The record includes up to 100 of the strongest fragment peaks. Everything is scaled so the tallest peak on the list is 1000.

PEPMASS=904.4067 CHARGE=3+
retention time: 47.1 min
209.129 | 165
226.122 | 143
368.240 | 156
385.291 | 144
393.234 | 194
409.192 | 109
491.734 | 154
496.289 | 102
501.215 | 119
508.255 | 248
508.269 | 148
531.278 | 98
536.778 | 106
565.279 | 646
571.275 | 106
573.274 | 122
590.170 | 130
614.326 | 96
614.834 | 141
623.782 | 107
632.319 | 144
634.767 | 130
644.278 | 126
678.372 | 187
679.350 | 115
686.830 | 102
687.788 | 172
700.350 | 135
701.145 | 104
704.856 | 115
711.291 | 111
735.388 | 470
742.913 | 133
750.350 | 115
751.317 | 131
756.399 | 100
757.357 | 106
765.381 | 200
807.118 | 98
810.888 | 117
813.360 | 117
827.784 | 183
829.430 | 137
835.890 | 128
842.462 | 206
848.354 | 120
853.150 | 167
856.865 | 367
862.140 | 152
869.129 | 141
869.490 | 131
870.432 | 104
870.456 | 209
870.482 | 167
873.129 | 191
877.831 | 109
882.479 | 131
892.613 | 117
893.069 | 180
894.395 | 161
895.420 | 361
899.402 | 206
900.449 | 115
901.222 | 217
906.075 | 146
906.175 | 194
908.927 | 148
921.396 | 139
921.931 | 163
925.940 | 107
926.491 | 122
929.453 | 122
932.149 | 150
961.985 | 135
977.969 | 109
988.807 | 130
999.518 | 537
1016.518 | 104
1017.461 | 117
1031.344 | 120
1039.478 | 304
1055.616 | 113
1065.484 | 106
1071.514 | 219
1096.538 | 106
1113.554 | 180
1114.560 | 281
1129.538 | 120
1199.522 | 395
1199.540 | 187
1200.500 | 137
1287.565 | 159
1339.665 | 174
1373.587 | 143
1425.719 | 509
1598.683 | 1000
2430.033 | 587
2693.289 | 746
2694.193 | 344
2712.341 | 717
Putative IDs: {"LGLTEDQIENPQSSC(+57.02)GSC(+57.02)GLGDAFR": "fairly high"}
Modified residues: carbamidomethylation on C15 and carbamidomethylation on C18; Molecular formula: C110H175N33O43S2; Monoisotopic mass: 2710.1963 Da; Error: +0.7 ppm; Matched intensity: 34%; Bond coverage: 15 of 24; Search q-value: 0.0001; Measured neutral mass: 2710.198 Da; Stretches of unproven order: L1-I8, A23-R25
Ion assignments:
mz,ion
393.234,y3
491.734,y9++
496.289,b5-H2O
508.255,y4
565.279,y5
634.767,y12-H2O++
678.372,y6
735.388,y7
751.317,y14++
848.354,y16-NH3++
856.865,y16++
870.456,b8
895.420,y8
921.396,y17++
999.518,b9
1039.478,y10
1096.538,b10-NH3
1113.554,b10
1199.522,y11
1373.587,y13
1425.719,b13
1598.683,y15

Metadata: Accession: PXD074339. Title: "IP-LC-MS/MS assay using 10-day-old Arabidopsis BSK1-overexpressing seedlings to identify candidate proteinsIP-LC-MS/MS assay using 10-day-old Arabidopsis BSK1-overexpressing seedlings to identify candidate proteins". organism=Arabidopsis thaliana. Sample conditions: material: seedlings; time: 10 days; extract: anti-GFP immunoprecipitation. Proteins were digested with trypsin. Tandem mass spectra were obtained on timsTOF Pro by means of CID fragmentation.